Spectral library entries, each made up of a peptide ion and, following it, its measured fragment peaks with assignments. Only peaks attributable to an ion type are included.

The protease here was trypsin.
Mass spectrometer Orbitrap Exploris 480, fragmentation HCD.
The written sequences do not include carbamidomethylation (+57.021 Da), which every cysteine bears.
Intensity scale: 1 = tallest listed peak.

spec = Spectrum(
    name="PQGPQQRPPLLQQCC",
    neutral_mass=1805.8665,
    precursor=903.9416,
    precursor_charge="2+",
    masses=[133.0428, 179.0482, 198.1230, 226.1180, 283.1389, 339.0790, 449.1264, 595.1931, 670.8741, 708.2780, 734.9030, 792.4096, 806.4063, 814.9167, 895.4167, 998.4424, 1015.4696, 1099.5974, 1171.5602, 1184.6914, 1212.6830, 1340.7509, 1440.8033, 1468.8044, 1524.7279, 1581.7607],
    heights=[0.18, 0.47, 0.22, 1.00, 0.34, 0.70, 0.55, 0.19, 0.22, 0.24, 0.40, 0.86, 0.15, 0.18, 0.40, 0.16, 0.72, 0.37, 0.29, 0.27, 0.50, 0.70, 0.26, 0.32, 0.18, 0.96],
    ann=["immonium C(cam)", "y1", "a2", "b2", "b3", "y2", "y3-H2O", "y4", "b12++", "y5", "b13++", "b7", "b14-NH3++", "b14++", "prec-NH3++", "y8-NH3", "y8", "b10", "y9", "a11", "b11", "b12", "a13", "b13", "y12", "y13"]
)
Posterior probability: 99%

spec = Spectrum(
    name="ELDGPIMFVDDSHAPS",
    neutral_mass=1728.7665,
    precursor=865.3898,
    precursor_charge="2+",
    masses=[110.0711, 183.1488, 203.1022, 209.1027, 211.1437, 215.1387, 225.1229, 243.1336, 270.1084, 274.1396, 296.1349, 342.1844, 383.1921, 397.1711, 411.1616, 411.1982, 455.1511, 489.2509, 494.2234, 498.2322, 607.3073, 613.2570, 658.3018, 728.2838, 744.3306, 827.3505, 974.4194, 1105.4592, 1218.5397, 1315.5973, 1487.6451],
    heights=[0.21, 1.00, 0.70, 0.12, 0.28, 0.77, 0.23, 0.17, 0.13, 0.15, 0.12, 0.12, 0.16, 0.31, 0.12, 0.16, 0.13, 0.09, 0.21, 0.13, 0.33, 0.09, 0.09, 0.30, 0.19, 0.38, 0.70, 0.75, 0.08, 0.22, 0.20],
    ann=["immonium H", "int PI-CO", "y2", "int HA", "int PI", "a2", "b2-H2O", "b2", "int DGP", "y3", "int SHA", "int PIM", "int LDGP", "b4-H2O", "int DSHA", "y4", "int DDSH", "int PIMF", "b5-H2O", "y5", "b6-H2O", "y6", "y12++", "y7", "y14++", "y8", "y9", "y10", "y11", "y12", "y14"]
)
Posterior probability: 99%

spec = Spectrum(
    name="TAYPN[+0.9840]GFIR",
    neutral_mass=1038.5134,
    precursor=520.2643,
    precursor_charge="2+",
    masses=[120.0807, 136.0754, 145.0969, 155.0813, 173.0918, 175.1187, 213.0865, 233.1280, 261.1236, 271.1763, 320.1231, 336.1550, 352.6892, 417.1751, 434.2192, 492.2920, 590.2952, 607.3193, 687.3497, 704.3719, 867.4342, 938.4708],
    heights=[0.04, 1.00, 0.24, 0.01, 0.27, 0.09, 0.02, 0.02, 0.01, 0.02, 0.01, 0.02, 0.38, 0.01, 0.03, 0.25, 0.03, 0.37, 0.04, 0.76, 0.05, 0.01],
    ann=["immonium F", "immonium Y", "a2", "b2-H2O", "b2", "y1", "int PN[+0.9840]", "int YP-CO", "int YP", "y2-NH3", "int N[+0.9840]GF", "b3", "y6++", "int PN[+0.9840]GF", "y7++", "y4", "y5-NH3", "y5", "y6-NH3", "y6", "y7", "y8"]
)
Posterior probability: 99%

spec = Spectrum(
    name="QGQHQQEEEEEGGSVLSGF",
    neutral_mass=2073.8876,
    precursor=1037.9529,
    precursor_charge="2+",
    masses=[120.0806, 145.0605, 166.0860, 201.1230, 223.1074, 241.0812, 259.0922, 310.1392, 388.1341, 405.2133, 423.2235, 451.2043, 547.7281, 562.2365, 579.2618, 603.7374, 612.2484, 667.7655, 676.7706, 690.2957, 696.2765, 696.7722, 705.2815, 707.3232, 724.7876, 733.7917, 768.3022, 777.3078, 817.8368, 836.3622, 947.3972, 948.3792, 965.4050, 1077.4204, 1094.4479, 1205.4762, 1206.4631, 1223.4882, 1335.5077, 1352.5294, 1392.5331, 1449.5502, 1535.5918, 1536.5900, 1553.5955, 1634.6667, 1635.6576, 1652.6846],
    heights=[0.11, 0.08, 0.29, 0.23, 0.31, 0.08, 0.16, 0.28, 0.09, 0.09, 0.23, 0.07, 0.13, 0.11, 0.12, 0.11, 0.25, 0.15, 0.42, 0.19, 0.08, 0.12, 0.25, 0.10, 0.13, 0.29, 1.00, 0.26, 0.22, 0.14, 0.08, 0.28, 0.15, 0.34, 0.18, 0.09, 0.32, 0.20, 0.30, 0.15, 0.08, 0.10, 0.10, 0.15, 0.08, 0.09, 0.15, 0.08],
    ann=["immonium F", "int GS", "y1", "int LS", "y2", "int EE-H2O", "int EE", "y3", "int EEE", "y4-H2O", "y4", "b4", "b9++", "b5-NH3", "b5", "b10-NH3++", "b10++", "b11-H2O++", "b11++", "b6-NH3", "b12-H2O++", "b12-NH3++", "b12++", "b6", "b13-H2O++", "b13++", "b14-H2O++", "b14++", "b15-H2O++", "b7", "b8-H2O", "b8-NH3", "b8", "b9-NH3", "b9", "b10-H2O", "b10-NH3", "b10", "b11-NH3", "b11", "b12-NH3", "b13-NH3", "b14-H2O", "b14-NH3", "b14", "b15-H2O", "b15-NH3", "b15"]
)
Posterior probability: 99%

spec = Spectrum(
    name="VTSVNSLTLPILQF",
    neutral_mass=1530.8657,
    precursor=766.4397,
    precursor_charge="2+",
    masses=[120.0807, 166.0861, 173.1285, 201.1232, 270.1450, 276.1342, 277.1185, 294.1445, 301.1504, 324.2277, 369.2126, 390.2012, 407.2283, 452.2859, 483.2549, 501.2662, 600.3387, 617.3658, 683.3735, 730.4502, 784.4185, 802.4319, 897.5045, 915.5143, 1107.6426],
    heights=[0.46, 0.23, 0.11, 0.17, 0.22, 1.00, 0.81, 0.45, 0.09, 0.35, 0.11, 0.15, 0.19, 0.44, 0.09, 0.10, 0.10, 0.64, 0.10, 0.09, 0.34, 0.12, 0.38, 0.28, 0.09],
    ann=["immonium F", "y1", "a2", "b2", "b3-H2O", "y2-H2O", "y2-NH3", "y2", "int SVN", "int LPI", "b4-H2O", "y3-NH3", "y3", "int PILQ", "b5-H2O", "b5", "y5-NH3", "y5", "b7-H2O", "y6", "b8-H2O", "b8", "b9-H2O", "b9", "b11-H2O"]
)
Posterior probability: 99%